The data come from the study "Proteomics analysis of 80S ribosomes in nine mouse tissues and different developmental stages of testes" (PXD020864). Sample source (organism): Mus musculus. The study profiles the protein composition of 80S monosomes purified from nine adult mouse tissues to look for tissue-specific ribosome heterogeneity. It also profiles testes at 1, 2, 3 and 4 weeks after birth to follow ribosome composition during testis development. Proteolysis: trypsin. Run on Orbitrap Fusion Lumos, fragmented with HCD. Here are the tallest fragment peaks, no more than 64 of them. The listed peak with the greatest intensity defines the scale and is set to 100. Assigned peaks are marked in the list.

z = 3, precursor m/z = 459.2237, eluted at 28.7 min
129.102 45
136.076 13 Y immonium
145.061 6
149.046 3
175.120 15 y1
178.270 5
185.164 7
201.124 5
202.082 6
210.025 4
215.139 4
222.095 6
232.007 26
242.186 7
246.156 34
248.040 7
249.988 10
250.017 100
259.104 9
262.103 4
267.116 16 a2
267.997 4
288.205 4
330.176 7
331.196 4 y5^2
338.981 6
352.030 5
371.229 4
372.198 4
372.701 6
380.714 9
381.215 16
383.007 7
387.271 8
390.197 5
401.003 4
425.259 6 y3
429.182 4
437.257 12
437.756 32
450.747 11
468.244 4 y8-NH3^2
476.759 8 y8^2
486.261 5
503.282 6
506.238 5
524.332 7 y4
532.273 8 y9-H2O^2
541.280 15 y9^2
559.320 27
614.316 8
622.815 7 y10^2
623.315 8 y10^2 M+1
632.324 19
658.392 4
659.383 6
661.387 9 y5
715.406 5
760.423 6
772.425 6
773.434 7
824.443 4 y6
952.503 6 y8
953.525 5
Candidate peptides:
* MYEGAYHVLHR | 0.99
Formula: C62H90N18O16S | Calculated mass: 1374.6503 Da | Precursor mass error: -0.7 ppm | Matched intensity: 19% | Order not fixed by the main ion series: G4-A5, L9-H10